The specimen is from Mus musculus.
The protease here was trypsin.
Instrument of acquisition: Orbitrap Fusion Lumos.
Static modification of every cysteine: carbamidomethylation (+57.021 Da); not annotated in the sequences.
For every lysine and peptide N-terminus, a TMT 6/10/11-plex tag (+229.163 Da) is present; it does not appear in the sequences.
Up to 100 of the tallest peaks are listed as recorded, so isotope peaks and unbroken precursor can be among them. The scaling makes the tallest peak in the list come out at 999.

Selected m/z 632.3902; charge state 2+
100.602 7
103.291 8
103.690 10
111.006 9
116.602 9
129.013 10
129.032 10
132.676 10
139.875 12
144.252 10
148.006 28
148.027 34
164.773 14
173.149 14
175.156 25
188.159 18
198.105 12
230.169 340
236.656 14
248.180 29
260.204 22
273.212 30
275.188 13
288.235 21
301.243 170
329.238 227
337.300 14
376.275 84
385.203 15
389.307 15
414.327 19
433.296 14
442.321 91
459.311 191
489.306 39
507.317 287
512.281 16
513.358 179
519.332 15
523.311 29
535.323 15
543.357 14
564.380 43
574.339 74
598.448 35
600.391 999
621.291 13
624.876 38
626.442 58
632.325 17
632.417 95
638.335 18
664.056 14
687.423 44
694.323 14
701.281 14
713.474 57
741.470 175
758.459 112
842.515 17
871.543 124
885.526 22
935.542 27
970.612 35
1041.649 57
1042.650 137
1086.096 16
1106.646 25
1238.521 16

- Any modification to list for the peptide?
  Yes. On the peptide: oxidation on M6.

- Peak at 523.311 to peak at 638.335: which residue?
  The gap equals 115.024 and corresponds to aspartate (D), which has a residue mass of 115.027.

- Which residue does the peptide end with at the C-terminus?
  Lysine (K)

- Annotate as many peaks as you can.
    230.169 intact tag
  301.243 a1
  329.238 b1
  376.275 y1
  414.327 a2
  442.321 b2
  459.311 y2-CH4SO
  513.358 b3
  523.311 y2
  574.339 y3-CH4SO
  598.448 a4
  600.391 precursor-CH4SO++
  626.442 b4
  638.335 y3
  687.423 y4-CH4SO
  713.474 a5
  741.470 b5
  758.459 y5-CH4SO
  871.543 y6-CH4SO
  935.542 y6

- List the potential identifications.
  VLAIDM[Oxidation]K (confidence 99%)